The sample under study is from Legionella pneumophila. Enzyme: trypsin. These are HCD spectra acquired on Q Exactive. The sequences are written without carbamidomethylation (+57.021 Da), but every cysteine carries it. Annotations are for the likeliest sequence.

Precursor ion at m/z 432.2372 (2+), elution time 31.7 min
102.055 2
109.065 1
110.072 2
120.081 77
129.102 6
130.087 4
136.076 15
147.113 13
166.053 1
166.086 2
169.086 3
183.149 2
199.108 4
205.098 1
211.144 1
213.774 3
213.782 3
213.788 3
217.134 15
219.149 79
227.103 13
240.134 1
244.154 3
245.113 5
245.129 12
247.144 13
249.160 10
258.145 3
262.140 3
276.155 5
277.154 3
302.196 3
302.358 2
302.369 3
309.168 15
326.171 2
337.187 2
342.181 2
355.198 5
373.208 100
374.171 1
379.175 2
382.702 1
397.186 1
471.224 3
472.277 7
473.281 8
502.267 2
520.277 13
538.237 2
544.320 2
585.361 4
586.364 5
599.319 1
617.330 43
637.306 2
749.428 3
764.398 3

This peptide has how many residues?
Residues: 7.

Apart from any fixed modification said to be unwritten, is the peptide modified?
No, none to report.

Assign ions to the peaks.
  373.208 y3
  219.149 a2
  120.081 immonium F
  617.330 y5
  309.168 y5(2+)
  217.134 internal FP-CO
  227.103 internal PE
  520.277 y4
  147.113 y1
  247.144 b2
  245.129 internal FP
  129.102 y1-H2O
  276.155 y2
  355.198 y3-H2O
  199.108 internal PE-CO
  130.087 y1-NH3
  471.224 internal PFPE
  258.145 y2-H2O
  764.398 y6
  502.267 y4-H2O
  342.181 internal PFP
  102.055 immonium E
  599.319 y5-H2O
  374.171 internal FPE
  382.702 y6(2+)

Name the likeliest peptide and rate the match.
VFPFPEK
How sure: 99%

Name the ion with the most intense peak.
m/z 373.208 corresponds to y3, i.e. the last 3 residues (PEK), charge 1+.

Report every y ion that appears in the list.
y1, y2, y3, y4, y5 and y6.